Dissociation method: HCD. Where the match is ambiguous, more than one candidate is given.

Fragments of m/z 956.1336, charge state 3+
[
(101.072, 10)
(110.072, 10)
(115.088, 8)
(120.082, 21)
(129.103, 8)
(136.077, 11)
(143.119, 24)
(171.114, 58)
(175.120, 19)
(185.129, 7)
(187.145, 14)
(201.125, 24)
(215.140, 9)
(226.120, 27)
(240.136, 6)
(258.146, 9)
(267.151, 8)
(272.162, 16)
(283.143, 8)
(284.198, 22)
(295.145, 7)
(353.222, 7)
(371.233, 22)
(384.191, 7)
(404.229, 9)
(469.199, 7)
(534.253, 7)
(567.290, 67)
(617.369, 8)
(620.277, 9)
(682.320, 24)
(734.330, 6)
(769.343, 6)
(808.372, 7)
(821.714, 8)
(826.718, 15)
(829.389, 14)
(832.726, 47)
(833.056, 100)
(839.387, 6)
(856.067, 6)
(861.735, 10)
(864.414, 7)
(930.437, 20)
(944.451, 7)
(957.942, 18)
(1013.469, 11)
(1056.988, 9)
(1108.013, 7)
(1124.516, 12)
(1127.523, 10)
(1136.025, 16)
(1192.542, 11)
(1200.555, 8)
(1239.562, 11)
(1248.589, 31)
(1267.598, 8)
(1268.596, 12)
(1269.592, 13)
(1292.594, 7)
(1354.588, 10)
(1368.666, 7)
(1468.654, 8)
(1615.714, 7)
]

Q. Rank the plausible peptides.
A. VALSPQGTAQGELFLDDGHTFN(+0.98)YQTR
Certainty: 99%

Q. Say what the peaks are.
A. {"imm(Q)": 101.072, "imm(H)": 110.072, "imm(F)": 120.082, "imm(Y)": 136.077, "a2": 143.119, "b2": 171.114, "y1": 175.120, "int AL": 185.129, "int LS": 201.125, "int PQ": 226.120, "int ALS": 272.162, "int PQG": 283.143, "b3": 284.198, "b4-H2O": 353.222, "b4": 371.233, "int PQGT": 384.191, "y3": 404.229, "y8 2+": 534.253, "y4": 567.290, "y10 2+": 620.277, "y5": 682.320, "y12 2+": 734.330, "y6": 829.389, "y23 3+": 861.735, "y14 2+": 864.414, "y7": 930.437, "y18 2+": 1056.988, "y9": 1124.516, "y20-NH3 2+": 1127.523, "y20 2+": 1136.025, "y10": 1239.562, "y22 2+": 1248.589, "y11": 1354.588}